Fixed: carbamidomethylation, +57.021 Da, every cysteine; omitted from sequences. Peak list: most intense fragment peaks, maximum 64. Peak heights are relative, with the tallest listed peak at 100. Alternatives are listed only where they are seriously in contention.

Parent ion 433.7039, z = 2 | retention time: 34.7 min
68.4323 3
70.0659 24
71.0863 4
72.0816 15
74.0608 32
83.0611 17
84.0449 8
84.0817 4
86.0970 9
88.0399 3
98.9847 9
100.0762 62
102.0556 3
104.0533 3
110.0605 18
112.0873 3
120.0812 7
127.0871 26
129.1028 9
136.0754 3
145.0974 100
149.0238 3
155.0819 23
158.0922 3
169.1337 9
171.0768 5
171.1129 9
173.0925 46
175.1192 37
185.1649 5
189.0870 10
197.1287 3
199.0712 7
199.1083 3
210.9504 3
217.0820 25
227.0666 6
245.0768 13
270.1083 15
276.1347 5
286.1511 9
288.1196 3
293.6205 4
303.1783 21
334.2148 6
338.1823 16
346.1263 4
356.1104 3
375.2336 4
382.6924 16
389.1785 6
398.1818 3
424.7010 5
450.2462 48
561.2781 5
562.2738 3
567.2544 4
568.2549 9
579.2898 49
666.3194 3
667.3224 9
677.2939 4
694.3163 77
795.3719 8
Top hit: ATDEFQR
How sure: very strong
PTMs: none; Elemental formula: C36H55N11O14; Mass error: +0.3 ppm; Matched intensity: 65%; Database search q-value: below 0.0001; From protein: Small ribosomal subunit protein bS6 (rpsF, P66595); Species: Staphylococcus aureus; Observed mass: 865.393 Da
Matched peaks:
74.0608,immonium T
84.0449,immonium E-H2O
88.0399,immonium D
102.0556,immonium E
112.0873,immonium R-NH3
120.0812,immonium F
145.0974,a2
155.0819,b2-H2O
158.0922,y1-NH3
173.0925,b2
175.1192,y1
189.0870,TD-CO internal
199.0712,TD-H2O internal
217.0820,TD internal
227.0666,DE-H2O internal
245.0768,DE internal
270.1083,b3-H2O
276.1347,FQ internal
286.1511,y2-NH3
288.1196,b3
303.1783,y2
346.1263,TDE internal
389.1785,y6-H2O++
398.1818,y6++
424.7010,precursor-H2O++
450.2462,y3
561.2781,y4-H2O
579.2898,y4
677.2939,y5-NH3
694.3163,y5
795.3719,y6

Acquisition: Biological source: Staphylococcus aureus. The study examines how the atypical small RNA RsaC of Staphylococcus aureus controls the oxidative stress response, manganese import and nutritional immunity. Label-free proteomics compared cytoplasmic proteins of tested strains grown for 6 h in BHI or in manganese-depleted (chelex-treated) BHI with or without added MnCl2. Sample conditions: material: cytoplasmic proteins; method: label-free nanoLC-MS/MS. Proteolysis: trypsin.